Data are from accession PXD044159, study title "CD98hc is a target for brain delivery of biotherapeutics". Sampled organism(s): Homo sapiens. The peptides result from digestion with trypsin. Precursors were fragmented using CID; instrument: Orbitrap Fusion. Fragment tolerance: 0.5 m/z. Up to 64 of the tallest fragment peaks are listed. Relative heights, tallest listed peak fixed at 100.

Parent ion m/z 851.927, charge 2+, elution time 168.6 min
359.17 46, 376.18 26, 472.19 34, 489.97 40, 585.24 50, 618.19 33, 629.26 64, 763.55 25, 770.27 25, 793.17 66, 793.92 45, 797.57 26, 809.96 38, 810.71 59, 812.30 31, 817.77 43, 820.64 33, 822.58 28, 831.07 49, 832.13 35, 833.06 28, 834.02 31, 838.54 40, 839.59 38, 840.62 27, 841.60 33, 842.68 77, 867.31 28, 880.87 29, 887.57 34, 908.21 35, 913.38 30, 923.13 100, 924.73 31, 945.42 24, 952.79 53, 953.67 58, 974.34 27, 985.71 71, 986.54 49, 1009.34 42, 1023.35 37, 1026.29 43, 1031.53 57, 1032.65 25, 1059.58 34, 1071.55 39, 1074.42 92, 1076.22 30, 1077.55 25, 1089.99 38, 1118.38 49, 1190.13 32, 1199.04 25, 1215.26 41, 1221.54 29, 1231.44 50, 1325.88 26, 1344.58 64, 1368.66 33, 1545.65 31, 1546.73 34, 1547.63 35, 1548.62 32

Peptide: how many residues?
Length: 11 residues.

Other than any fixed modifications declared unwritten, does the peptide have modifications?
Yep: a TMT 6/10/11-plex tag on the N-terminus, carbamidomethylation on C5 and carbamidomethylation on C10.

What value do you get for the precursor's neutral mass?
1701.839 Da. Working: subtract the proton mass 1.00728 from the m/z, then multiply by 2.

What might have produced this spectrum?
  [+229.1629]-EILSC[+57.0215]LEFFC[+57.0215]R (99%)

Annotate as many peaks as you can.
359.17 is b1, 472.19 is b2, 585.24 is b3, 629.26 is y4, 842.68 is prec-H2O^2+, 945.42 is b6, 1031.53 is y7, 1032.65 is y7 isotope, 1074.42 is b7, 1118.38 is y8, 1221.54 is b8, 1231.44 is y9, 1344.58 is y10, 1368.66 is b9

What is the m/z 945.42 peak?
Ion b6 is the peak at m/z 945.42: the first 6 residues (EILSCL), charge 1+.

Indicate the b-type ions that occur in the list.
b1, b2, b3, b6, b7, b8 and b9.

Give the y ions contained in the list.
y4, y7, y8, y9 and y10.

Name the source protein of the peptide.
Apolipoprotein L domain-containing protein 1 (APOLD1, Q96LR9), residues 164 to 174.